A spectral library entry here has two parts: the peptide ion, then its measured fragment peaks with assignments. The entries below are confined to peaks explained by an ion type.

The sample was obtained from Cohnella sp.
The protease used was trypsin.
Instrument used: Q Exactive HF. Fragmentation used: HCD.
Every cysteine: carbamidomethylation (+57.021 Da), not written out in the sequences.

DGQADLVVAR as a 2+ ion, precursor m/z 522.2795
• 854.473: 12 y8-NH3
• 743.443: 100 y7
• 672.405: 89 y6
• 557.380: 56 y5
• 444.294: 57 y4
• 427.251: 24 y8-H2O^2
• 372.151: 16 b4
• 345.225: 47 y3
• 301.115: 39 b3
• 283.104: 27 b3-H2O
• 273.120: 9 a3
• 246.157: 26 y2
• 186.088: 10 internal GQ
• 175.120: 78 y1
• 173.056: 30 b2
• 171.113: 11 internal VA
• 158.093: 9 y1-NH3
• 145.062: 13 a2
• 101.071: 31 immonium Q
Posterior probability: 0.99

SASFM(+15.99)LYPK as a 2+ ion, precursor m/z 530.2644
• 901.449: 31 y7
• 837.454: 18 y7-CH4SO
• 814.415: 11 y6
• 750.421: 5 y6-CH4SO
• 667.351: 20 y5
• 603.351: 7 y5-CH4SO
• 521.263: 5 parent-H2O^2
• 520.315: 9 y4
• 495.228: 12 internal SFM(+15.99)L
• 424.192: 5 internal M(+15.99)LY
• 407.714: 5 y6^2
• 407.229: 18 y3
• 382.144: 12 internal SFM(+15.99)
• 246.109: 7 b3
• 244.166: 59 y2
• 226.155: 8 y2-H2O
• 159.077: 56 b2
• 147.113: 18 y1
• 136.075: 9 immonium Y
• 131.082: 100 a2
• 130.087: 8 y1-NH3
• 129.102: 24 y1-H2O
• 120.081: 10 immonium F
Posterior probability: 0.99

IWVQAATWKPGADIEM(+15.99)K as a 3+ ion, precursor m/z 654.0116
• 1004.508: 10 y9
• 923.962: 10 y16^2
• 876.415: 59 y8
• 830.924: 56 y15^2
• 812.419: 26 y8-CH4SO
• 799.424: 30 y15-CH4SO^2 isotope
• 798.924: 26 y15-CH4SO^2
• 781.385: 21 y14^2
• 773.387: 23 y14-NH3^2 isotope
• 772.882: 18 y14-NH3^2
• 772.375: 8 y14-H2O^2
• 717.360: 24 y13^2
• 685.356: 8 y13-CH4SO^2
• 682.340: 11 y12^2 isotope
• 681.842: 10 y12^2
• 536.277: 10 y4
• 414.213: 8 internal WVQ
• 399.238: 9 b3
• 300.172: 100 b2
• 299.172: 14 internal VQA
• 294.148: 17 y2
• 272.176: 58 a2
• 159.092: 39 immonium W
• 147.113: 18 y1
• 130.087: 9 y1-NH3
• 129.103: 69 y1-H2O
• 102.056: 19 immonium E
• 101.072: 13 immonium Q
Posterior probability: 0.99

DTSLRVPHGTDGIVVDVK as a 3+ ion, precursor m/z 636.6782
• 1002.557: 18 y10
• 906.474: 8 b8
• 846.470: 16 y16^2
• 844.483: 10 y8
• 831.927: 65 b16^2
• 822.920: 14 b16-H2O^2
• 774.415: 15 b15^2
• 746.424: 6 y14^2
• 729.451: 9 y7
• 724.876: 31 b14^2
• 675.342: 37 b13^2
• 672.366: 22 b6
• 630.680: 27 parent-H2O^3
• 618.803: 27 b12^2
• 598.333: 13 y17^3
• 590.291: 18 b11^2
• 573.303: 6 b5
• 559.344: 7 y5
• 532.780: 11 b10^2
• 482.255: 9 b9^2
• 460.279: 7 y4
• 453.745: 15 b8^2
• 385.210: 10 b7^2
• 361.209: 10 y3
• 286.104: 6 b3-H2O
• 246.181: 100 y2
• 217.082: 7 b2
• 213.161: 7 internal IV
• 201.124: 5 internal SL
• 189.087: 13 a2
• 185.165: 11 internal IV-CO
• 171.113: 7 internal GI
• 147.113: 49 y1
• 130.087: 23 y1-NH3
• 129.103: 38 y1-H2O
• 110.071: 11 immonium H
Posterior probability: 0.99